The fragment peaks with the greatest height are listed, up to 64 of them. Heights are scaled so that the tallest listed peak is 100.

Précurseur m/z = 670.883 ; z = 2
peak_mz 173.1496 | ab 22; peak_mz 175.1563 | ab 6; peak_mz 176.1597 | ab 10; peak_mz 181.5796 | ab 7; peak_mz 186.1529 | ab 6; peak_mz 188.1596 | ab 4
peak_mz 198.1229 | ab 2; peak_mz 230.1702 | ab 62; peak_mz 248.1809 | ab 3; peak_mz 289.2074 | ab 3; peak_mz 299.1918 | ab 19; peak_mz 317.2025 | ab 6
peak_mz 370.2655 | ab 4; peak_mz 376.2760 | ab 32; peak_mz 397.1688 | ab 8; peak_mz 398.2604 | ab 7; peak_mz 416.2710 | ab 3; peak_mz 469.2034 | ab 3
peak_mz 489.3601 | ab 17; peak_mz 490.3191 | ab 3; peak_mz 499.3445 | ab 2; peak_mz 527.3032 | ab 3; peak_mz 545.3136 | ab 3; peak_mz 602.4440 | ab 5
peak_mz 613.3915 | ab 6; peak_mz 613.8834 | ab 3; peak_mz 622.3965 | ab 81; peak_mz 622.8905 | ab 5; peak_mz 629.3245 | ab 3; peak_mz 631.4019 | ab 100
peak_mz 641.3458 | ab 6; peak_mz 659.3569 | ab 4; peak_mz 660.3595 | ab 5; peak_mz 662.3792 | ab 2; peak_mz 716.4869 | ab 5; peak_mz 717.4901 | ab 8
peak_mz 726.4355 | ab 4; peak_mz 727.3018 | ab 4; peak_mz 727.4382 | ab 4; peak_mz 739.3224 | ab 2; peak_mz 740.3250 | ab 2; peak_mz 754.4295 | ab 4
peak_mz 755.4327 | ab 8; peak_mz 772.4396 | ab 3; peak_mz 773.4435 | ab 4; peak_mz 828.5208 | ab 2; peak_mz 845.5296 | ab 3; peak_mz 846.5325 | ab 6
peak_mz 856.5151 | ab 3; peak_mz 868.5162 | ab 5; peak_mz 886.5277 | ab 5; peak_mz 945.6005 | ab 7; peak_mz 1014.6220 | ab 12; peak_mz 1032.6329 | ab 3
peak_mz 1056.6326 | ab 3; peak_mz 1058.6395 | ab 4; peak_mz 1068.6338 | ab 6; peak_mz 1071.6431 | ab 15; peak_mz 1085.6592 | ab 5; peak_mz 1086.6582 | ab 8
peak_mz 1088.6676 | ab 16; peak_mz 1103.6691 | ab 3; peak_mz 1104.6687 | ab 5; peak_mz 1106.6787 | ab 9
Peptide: [TMT6plex]-S[Phospho]VENLIK[TMT6plex]
Assignment confidence: low, 50%
Not ruled out: [TMT6plex]-S[Phospho]VENIIK[TMT6plex] (low, 50%)
I/L variants: identical fragment masses.
Observed mass: 1339.751 Da
Matched peaks under the best match:
- 230.1702: tag ion
- 376.2760: y1
- 397.1688: b1
- 398.2604: b2-H3PO4
- 489.3601: y2
- 527.3032: b3-H3PO4
- 602.4440: y3
- 641.3458: b4-H3PO4
- 716.4869: y4
- 739.3224: b4
- 754.4295: b5-H3PO4
- 845.5296: y5

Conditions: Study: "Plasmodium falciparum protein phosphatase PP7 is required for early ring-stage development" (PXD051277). The origin of the sample is Plasmodium falciparum 3D7. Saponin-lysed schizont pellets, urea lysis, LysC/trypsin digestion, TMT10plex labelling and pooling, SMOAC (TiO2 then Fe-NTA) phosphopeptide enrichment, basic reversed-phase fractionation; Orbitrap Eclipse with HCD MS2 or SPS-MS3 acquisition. The sample: strain: 3D7 DiCre PP7-HA:loxP; material: schizonts (saponin-lysed parasite pellet); medium: RPMI 1640 with Albumax II in human erythrocytes; extract: SMOAC phosphopeptide enrichment, basic reversed-phase fractionation; tmt channels: vehicle (DMSO) vs rapamycin-induced PP7 disruption, 5 each; fraction: fraction 4. Proteins were digested with trypsin. The instrument was Orbitrap Eclipse, and the fragmentation method was HCD.